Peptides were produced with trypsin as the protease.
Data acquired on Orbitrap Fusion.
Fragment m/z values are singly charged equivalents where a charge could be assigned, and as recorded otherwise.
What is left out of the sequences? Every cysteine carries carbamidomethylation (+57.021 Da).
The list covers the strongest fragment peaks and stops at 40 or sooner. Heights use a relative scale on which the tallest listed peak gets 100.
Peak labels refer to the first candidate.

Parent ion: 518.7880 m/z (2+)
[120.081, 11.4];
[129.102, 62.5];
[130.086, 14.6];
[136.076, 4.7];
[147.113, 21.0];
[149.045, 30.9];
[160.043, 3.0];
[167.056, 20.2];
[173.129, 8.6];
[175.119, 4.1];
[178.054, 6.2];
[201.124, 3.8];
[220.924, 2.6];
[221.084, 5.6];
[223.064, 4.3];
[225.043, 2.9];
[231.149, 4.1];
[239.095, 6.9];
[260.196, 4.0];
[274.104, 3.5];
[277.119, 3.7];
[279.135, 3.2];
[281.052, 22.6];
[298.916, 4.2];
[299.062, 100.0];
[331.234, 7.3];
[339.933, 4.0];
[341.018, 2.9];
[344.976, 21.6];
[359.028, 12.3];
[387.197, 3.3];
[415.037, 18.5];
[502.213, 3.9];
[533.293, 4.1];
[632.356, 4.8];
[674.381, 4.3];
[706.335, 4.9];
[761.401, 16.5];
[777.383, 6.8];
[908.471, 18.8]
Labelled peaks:
  147.11 y1
  260.20 y2
  331.23 y3
  533.29 y5
  632.36 y6
  761.40 y7
  908.47 y8
  706.34 b6
  777.38 b7
  129.10 y1-H2O
  130.09 y1-NH3
  387.20 b3-H2O
  274.10 internal SDA
  120.08 immonium F
Likeliest peptide: KFEVSDAIK, 0.99
Chemical formula: C47H77N11O15
Calculated monoisotopic mass: 1035.5601 Da
Explained intensity: 37%
Bond coverage: 7 of 8
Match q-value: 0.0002